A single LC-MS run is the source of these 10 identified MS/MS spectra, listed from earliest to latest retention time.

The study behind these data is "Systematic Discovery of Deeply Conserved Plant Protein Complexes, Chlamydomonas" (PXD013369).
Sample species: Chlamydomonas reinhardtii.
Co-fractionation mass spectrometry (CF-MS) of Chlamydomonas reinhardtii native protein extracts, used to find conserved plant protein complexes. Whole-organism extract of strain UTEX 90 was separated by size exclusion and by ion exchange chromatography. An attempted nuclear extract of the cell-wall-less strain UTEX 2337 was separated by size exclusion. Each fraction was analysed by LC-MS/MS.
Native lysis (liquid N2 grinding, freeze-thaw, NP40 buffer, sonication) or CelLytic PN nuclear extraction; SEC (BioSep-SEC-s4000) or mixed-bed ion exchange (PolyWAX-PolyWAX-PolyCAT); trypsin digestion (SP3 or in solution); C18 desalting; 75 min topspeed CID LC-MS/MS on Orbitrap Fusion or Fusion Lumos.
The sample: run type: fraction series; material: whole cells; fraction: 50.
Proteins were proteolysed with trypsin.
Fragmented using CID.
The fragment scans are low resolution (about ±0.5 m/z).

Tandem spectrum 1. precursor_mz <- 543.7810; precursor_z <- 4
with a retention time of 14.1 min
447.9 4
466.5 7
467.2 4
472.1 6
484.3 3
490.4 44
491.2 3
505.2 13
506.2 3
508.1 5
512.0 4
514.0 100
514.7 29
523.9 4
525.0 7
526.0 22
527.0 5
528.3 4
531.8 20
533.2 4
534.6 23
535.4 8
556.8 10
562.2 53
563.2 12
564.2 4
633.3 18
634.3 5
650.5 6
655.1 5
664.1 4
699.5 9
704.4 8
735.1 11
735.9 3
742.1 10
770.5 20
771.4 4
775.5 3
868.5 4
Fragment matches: 505.2 y(5), 562.2 y(6), 633.3 y(7), 704.4 y(8), 534.6 b(12)^2, 664.1 b(15)^2, 699.5 b(16)^2, 735.1 b(17)^2, 490.4 b(17)^3, 770.5 b(18)^2, 514.0 b(18)^3, 556.8 b(20)^3, 506.2 y(5) isotope, 563.2 y(6) isotope, 634.3 y(7) isotope
Rank 1: KAPSSRPGAGASTSAAAAAGPSSSK
Probability correct: 0.90
Modified residues: none | Formula: C88H150N30O34 | Bonds covered: 7 of 24 | Neutral mass: 2171.095 Da

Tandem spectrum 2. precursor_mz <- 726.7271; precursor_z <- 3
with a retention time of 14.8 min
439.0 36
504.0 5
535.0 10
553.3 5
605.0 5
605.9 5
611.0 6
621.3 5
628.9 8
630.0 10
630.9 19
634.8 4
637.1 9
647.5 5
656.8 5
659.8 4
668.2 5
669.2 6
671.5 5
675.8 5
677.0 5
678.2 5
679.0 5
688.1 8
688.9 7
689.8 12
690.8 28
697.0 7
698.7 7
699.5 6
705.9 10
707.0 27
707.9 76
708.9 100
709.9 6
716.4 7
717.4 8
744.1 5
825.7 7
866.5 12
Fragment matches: 866.5 y(9), 553.3 y(12)^2, 637.1 y(14)^2, 621.3 b(13)^2, 656.8 b(14)^2, 630.9 b(20)^3
Rank 1: EEAAKPAHAPAPAAPAPSKPAAK
Probability correct: 0.90
Modified residues: none | Formula: C97H156N28O29 | Bonds covered: 5 of 22 | Neutral mass: 2177.159 Da

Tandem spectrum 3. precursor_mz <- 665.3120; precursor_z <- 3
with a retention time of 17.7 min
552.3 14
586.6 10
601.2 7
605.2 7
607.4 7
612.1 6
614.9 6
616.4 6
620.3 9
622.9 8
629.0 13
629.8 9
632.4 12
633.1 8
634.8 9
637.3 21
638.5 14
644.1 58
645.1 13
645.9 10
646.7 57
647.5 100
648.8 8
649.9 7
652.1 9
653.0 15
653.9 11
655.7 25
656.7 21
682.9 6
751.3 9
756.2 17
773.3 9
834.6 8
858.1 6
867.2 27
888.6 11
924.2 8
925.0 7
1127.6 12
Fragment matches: 652.1 y(5), 751.3 y(6), 612.1 y(11)^2, 773.3 y(14)^2, 888.6 y(16)^2, 867.2 b(8)-H2O or b(16)^2, 924.2 y(17)^2 or b(17)^2
Rank 1: M[Oxidation]ATEHGEITSAVVM[Oxidation]KDDK
Probability correct: 0.90
Modified residues: oxidation on M1 and oxidation on M14 | Formula: C81H136N22O32S2 | Bonds covered: 5 of 17 | Neutral mass: 1992.914 Da

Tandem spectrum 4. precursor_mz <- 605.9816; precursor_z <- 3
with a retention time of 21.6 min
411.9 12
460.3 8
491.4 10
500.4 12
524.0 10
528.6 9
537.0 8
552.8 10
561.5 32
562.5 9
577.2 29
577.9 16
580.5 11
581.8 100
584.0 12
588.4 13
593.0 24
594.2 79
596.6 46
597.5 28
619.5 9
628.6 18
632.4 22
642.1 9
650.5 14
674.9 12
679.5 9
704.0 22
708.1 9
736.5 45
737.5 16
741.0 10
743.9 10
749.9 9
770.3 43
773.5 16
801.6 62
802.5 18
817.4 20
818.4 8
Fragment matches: 460.3 y(4), 561.5 y(5), 632.4 y(6), 817.4 y(8), 524.0 y(10)^2, 580.5 y(11)^2, 770.3 b(7), 500.4 b(9)^2, 593.0 b(11)^2, 628.6 b(12)^2 or y(13)-H2O^2, 562.5 y(5) isotope, 818.4 y(8) isotope
Rank 1: ERQEGGLTQGQATTLAR
Probability correct: 0.90
Modified residues: none | Formula: C73H126N26O28 | Bonds covered: 6 of 16 | Neutral mass: 1814.923 Da

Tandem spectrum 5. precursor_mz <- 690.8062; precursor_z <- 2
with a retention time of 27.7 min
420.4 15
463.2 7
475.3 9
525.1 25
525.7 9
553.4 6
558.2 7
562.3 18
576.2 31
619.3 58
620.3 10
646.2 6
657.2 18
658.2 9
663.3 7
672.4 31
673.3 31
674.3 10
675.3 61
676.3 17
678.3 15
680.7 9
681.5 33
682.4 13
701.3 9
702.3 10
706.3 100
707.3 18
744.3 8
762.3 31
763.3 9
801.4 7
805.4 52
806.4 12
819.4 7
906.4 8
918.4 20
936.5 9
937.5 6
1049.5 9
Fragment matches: 475.3 y(4), 562.3 y(5), 619.3 y(6), 706.3 y(7), 805.4 y(8), 918.4 y(9), 1049.5 y(10), 525.7 y(10)^2, 463.2 b(4), 576.2 b(5), 675.3 b(6), 762.3 b(7), 819.4 b(8), 906.4 b(9), 558.2 b(5)-H2O, 657.2 b(6)-H2O, 744.3 b(7)-H2O, 801.4 b(8)-H2O, 681.5 prec-H2O^2, 620.3 y(6) isotope, 658.2 b(6)-H2O isotope, 676.3 b(6) isotope, 707.3 y(7) isotope, 763.3 b(7) isotope, 806.4 y(8) isotope
Rank 1: DSEMLVSGSQDGR
Probability correct: 0.99
Modified residues: none | Formula: C53H89N17O24S | Bonds covered: 7 of 12 | Neutral mass: 1379.598 Da

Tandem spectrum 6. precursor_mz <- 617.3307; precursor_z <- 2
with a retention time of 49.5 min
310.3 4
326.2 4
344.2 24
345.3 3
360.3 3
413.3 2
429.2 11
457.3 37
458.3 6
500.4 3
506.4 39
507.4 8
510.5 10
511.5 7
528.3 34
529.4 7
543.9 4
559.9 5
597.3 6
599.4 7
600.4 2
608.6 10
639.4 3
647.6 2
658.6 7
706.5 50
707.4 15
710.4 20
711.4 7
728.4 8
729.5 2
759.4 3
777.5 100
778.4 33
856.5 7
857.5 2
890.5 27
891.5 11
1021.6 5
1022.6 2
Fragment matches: 506.4 y(4), 706.5 y(6), 777.5 y(7), 890.5 y(8), 1021.6 y(9), 559.9 y(10)^2, 344.2 b(3), 457.3 b(4), 528.3 b(5), 728.4 b(7), 759.4 y(7)-H2O, 326.2 b(3)-H2O, 597.3 b(6)-H2O, 710.4 b(7)-H2O, 429.2 a(4), 500.4 a(5), 608.6 prec-H2O^2, 458.3 b(4) isotope, 507.4 y(4) isotope, 529.4 b(5) isotope, 707.4 y(6) isotope, 711.4 b(7)-H2O isotope, 729.5 b(7) isotope, 778.4 y(7) isotope, 891.5 y(8) isotope, 1022.6 y(9) isotope
Rank 1: DPMLASIPVYK
Probability correct: 0.99
Modified residues: none | Formula: C57H92N12O16S | Bonds covered: 6 of 10 | Neutral mass: 1232.647 Da

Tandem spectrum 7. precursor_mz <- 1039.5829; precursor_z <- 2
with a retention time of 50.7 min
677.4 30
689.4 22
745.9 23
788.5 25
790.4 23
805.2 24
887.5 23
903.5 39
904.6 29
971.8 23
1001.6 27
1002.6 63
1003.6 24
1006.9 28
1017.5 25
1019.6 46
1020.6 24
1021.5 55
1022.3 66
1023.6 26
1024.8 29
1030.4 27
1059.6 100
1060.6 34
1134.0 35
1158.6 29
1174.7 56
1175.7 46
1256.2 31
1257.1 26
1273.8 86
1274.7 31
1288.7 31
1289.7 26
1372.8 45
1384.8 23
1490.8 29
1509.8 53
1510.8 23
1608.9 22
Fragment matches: 677.4 y(6), 790.4 y(7), 903.5 y(8), 1002.6 y(9), 1059.6 y(10), 1174.7 y(11), 1273.8 y(12), 1372.8 y(13), 1509.8 y(14), 1608.9 y(15), 805.2 y(15)^2, 1019.6 b(9), 1288.7 b(12), 689.4 b(6)-NH3, 788.5 b(7)-NH3, 887.5 b(8)-NH3, 1001.6 b(9)-H2O, 1158.6 b(11)-NH3, 1384.8 b(13)-NH3, 1003.6 y(9) isotope, 1020.6 b(9) isotope, 1060.6 y(10) isotope, 1274.7 y(12) isotope, 1289.7 b(12) isotope, 1510.8 y(14) isotope
Rank 1: QELVVHVVDGVLITTQTAR
Probability correct: 0.99
Modified residues: none | Formula: C91H156N26O29 | Bonds covered: 10 of 18 | Neutral mass: 2077.151 Da

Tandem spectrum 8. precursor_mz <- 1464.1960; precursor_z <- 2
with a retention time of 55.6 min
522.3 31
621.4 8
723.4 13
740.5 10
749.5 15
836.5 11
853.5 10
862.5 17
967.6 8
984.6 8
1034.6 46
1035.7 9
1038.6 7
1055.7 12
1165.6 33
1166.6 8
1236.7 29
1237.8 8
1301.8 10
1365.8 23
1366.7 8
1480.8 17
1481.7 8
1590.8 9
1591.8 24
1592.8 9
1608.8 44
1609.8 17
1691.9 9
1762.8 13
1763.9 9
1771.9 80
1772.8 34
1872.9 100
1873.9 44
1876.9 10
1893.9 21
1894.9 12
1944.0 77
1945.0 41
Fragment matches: 522.3 y(4), 621.4 y(5), 749.5 y(6), 862.5 y(7), 1034.6 y(9), 1165.6 y(10), 1236.7 y(11), 1365.8 y(12), 1480.8 y(13), 1608.8 y(14), 1771.9 y(15), 1872.9 y(16), 1944.0 y(17), 740.5 b(7), 853.5 b(8), 984.6 b(9), 1055.7 b(10), 1691.9 b(15), 1762.8 b(16), 1893.9 b(17), 1590.8 y(14)-H2O, 1591.8 y(14)-NH3, 723.4 b(7)-NH3, 836.5 b(8)-NH3, 967.6 b(9)-NH3, 1038.6 b(10)-NH3, 1301.8 b(12)-H2O, 1876.9 b(17)-NH3, 1035.7 y(9) isotope, 1166.6 y(10) isotope, 1237.8 y(11) isotope, 1366.7 y(12) isotope, 1481.7 y(13) isotope, 1592.8 y(14)-NH3 isotope, 1609.8 y(14) isotope, 1763.9 b(16) isotope, 1772.8 y(15) isotope, 1873.9 y(16) isotope, 1894.9 b(17) isotope, 1945.0 y(17) isotope
Rank 1: VIENANVIMATYQDEAMGDIQVYPDK
Probability correct: 0.99
Modified residues: none | Formula: C127H199N31O44S2 | Bonds covered: 15 of 25 | Neutral mass: 2926.377 Da

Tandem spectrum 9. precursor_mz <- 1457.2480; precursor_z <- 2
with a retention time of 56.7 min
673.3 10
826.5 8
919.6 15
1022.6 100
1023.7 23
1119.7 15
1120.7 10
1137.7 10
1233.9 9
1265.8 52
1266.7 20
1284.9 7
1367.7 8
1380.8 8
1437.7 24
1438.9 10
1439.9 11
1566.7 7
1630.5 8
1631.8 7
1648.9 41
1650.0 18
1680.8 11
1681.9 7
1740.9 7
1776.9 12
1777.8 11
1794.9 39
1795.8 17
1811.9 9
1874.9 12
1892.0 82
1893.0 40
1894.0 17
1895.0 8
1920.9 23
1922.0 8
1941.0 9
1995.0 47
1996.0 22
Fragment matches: 826.5 y(7), 1022.6 y(9), 1137.7 y(10), 1265.8 y(12), 1380.8 y(13), 1437.7 y(14), 1566.7 y(15), 1680.8 y(16), 1794.9 y(17), 1894.0 y(18), 1995.0 y(19), 673.3 b(6), 919.6 b(8), 1119.7 b(10), 1233.9 b(11), 1648.9 b(15), 1892.0 b(18), 1631.8 b(15)-NH3, 1874.9 b(18)-NH3, 1776.9 b(17) or y(17)-H2O, 1023.7 y(9) isotope, 1120.7 b(10) isotope, 1266.7 y(12) isotope, 1438.9 y(14) isotope, 1650.0 b(15) isotope, 1681.9 y(16) isotope, 1795.8 y(17) isotope, 1893.0 b(18) isotope, 1895.0 y(18) isotope, 1996.0 y(19) isotope
Rank 1: FKGQLVFVTVNNEGDGADPVTNFFGLK
Probability correct: 0.90
Modified residues: none | Formula: C134H201N33O40 | Bonds covered: 12 of 26 | Neutral mass: 2912.481 Da

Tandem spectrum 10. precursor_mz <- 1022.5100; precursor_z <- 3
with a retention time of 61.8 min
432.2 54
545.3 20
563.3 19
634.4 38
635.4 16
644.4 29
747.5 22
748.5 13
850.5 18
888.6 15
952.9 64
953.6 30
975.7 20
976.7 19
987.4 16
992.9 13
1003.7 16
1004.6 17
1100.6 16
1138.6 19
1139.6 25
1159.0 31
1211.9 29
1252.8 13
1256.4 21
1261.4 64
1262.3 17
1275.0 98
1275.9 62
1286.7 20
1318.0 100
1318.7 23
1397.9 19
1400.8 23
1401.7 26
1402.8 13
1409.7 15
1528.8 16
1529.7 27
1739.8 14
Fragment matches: 432.2 y(3), 545.3 y(4), 644.4 y(5), 1100.6 y(9), 1256.4 y(21)^2, 888.6 b(8), 1003.7 b(9), 1739.8 b(15), 1211.9 b(21)^2, 1261.4 b(22)^2, 1318.0 b(23)^2, 1397.9 b(24)^2, 747.5 a(7)
Rank 1: DVVQLYGLDSEYDLELLNQDVVIC[Carbamidomethyl]PR
Probability correct: 0.90
Modified residues: carbamidomethylation on C24 | Formula: C135H213N33O46S | Bonds covered: 9 of 25 | Neutral mass: 3064.508 Da